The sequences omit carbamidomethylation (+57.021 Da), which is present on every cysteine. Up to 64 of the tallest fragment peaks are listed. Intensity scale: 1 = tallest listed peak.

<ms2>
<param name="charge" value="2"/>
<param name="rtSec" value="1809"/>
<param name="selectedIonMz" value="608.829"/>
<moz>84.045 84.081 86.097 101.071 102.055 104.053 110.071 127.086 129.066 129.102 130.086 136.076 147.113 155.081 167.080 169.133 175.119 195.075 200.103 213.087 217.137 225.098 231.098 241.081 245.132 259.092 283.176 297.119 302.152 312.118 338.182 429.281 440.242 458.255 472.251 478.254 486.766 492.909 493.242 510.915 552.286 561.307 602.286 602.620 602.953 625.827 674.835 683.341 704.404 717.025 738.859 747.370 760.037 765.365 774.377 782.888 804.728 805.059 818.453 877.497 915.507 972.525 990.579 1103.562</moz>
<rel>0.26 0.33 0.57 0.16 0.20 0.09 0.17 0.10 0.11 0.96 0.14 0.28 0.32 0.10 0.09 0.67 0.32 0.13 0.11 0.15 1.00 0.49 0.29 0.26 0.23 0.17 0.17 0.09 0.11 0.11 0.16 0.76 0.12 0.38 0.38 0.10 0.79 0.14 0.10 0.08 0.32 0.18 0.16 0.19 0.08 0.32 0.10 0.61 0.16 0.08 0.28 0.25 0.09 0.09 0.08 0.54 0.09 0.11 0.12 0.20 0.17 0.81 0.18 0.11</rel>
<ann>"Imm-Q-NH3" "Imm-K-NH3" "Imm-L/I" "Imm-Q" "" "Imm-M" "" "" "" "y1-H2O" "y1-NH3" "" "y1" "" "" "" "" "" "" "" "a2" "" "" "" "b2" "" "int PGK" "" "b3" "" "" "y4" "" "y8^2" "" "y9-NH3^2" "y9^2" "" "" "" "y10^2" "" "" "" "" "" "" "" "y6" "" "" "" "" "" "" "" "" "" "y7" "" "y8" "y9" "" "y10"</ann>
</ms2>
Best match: IMGPNFQPGKK
How sure: very strong, 99%
Formula: C55H89N15O14S; Cleavages seen: 7 of 10; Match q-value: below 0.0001; Source protein: Tr-type G domain-containing protein (A0A7M7G7I0); Residues: 415-425; Neutral mass: 1215.643 Da

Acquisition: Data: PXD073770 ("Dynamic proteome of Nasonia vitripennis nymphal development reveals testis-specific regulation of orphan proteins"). The biological source of the sample is Nasonia vitripennis. Protease: trypsin. Which instrument? Q Exactive HF.